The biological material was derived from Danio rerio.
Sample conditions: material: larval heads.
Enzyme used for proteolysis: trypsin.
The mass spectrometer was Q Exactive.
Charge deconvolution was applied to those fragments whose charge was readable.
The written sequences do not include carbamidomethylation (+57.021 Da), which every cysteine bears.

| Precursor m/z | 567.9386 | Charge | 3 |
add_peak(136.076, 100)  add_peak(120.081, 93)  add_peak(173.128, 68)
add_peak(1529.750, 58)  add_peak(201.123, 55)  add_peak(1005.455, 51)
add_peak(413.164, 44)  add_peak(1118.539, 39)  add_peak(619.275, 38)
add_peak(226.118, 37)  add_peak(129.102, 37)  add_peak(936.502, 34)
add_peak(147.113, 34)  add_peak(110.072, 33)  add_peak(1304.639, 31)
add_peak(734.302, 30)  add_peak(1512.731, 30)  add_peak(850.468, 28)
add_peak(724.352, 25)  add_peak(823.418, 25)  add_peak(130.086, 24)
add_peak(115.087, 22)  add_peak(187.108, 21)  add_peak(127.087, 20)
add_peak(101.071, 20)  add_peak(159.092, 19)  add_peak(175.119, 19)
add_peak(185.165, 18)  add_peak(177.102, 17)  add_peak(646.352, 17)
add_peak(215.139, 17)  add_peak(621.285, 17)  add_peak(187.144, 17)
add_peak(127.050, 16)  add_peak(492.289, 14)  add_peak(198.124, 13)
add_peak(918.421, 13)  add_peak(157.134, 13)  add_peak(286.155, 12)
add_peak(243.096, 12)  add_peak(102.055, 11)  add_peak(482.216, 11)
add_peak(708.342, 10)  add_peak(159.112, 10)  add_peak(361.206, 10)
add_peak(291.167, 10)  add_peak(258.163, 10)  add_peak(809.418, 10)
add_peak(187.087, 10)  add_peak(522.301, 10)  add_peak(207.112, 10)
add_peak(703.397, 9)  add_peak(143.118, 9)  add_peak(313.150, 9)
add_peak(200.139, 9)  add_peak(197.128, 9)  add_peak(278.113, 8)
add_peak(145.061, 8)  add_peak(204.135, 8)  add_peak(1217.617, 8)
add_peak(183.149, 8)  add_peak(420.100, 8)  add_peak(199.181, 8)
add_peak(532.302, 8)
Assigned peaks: 120.081 -> immonium F; 1529.750 -> y13+; 1005.455 -> y8+; 1118.539 -> y9+; 619.275 -> y4+; 110.072 -> immonium H; 1304.639 -> y11+; 734.302 -> y5+; 1512.731 -> y13-NH3+; 101.071 -> immonium Q; 175.119 -> y1+; 918.421 -> y7+; 482.216 -> y3+; 708.342 -> y12-NH3++; 313.150 -> internal PQS; 145.061 -> a2+; 1217.617 -> y10+
Best candidate: GDPQSVISAIDHFCR
Match confidence: very strong
Calculated monoisotopic mass: 1700.7941 Da
Intensity explained: 34%
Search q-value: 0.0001
Neutral mass: 1700.794 Da
Stretches of unproven order: G1-D2, P3-Q4, A9-I10, F13-C14